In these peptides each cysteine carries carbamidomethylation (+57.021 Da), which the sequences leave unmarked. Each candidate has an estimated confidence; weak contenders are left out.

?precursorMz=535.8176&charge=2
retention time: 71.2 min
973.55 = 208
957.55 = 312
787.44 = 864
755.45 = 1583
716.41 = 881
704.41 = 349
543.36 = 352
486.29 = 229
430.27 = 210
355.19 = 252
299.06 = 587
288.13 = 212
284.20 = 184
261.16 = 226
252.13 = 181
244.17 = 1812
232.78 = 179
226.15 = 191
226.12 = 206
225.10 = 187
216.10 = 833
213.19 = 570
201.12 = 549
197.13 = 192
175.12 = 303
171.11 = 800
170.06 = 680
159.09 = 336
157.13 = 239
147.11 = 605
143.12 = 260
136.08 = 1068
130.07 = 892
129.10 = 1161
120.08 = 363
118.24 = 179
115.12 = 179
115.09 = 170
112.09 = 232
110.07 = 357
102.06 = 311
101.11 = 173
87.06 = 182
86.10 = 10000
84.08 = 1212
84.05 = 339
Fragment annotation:
immonium L/I: 86.10
y2+: 244.17
immonium K-NH3: 84.08
y1-H2O+: 129.10
y6+: 716.41
y7+: 787.44
b2+: 171.11
y1+: 147.11
immonium E-H2O: 84.05
y9+: 957.55
immonium E: 102.06
a2+: 143.12
y3-H2O+: 355.19
y4+: 486.29
b3+: 284.20
immonium K: 101.11
ID: IGIAMVLEPK (0.99)
Modified residues: none; Chemical formula: C49H87N11O13S; Calculated mass: 1069.6206 Da; Precursor error: +0.1 ppm; Explained intensity: 62%

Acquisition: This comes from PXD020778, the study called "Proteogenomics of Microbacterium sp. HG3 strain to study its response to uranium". organism=Microbacterium sp. Sample details: strain: HG3. Digestion was done with trypsin. For these measurements the instrument was Q Exactive HF.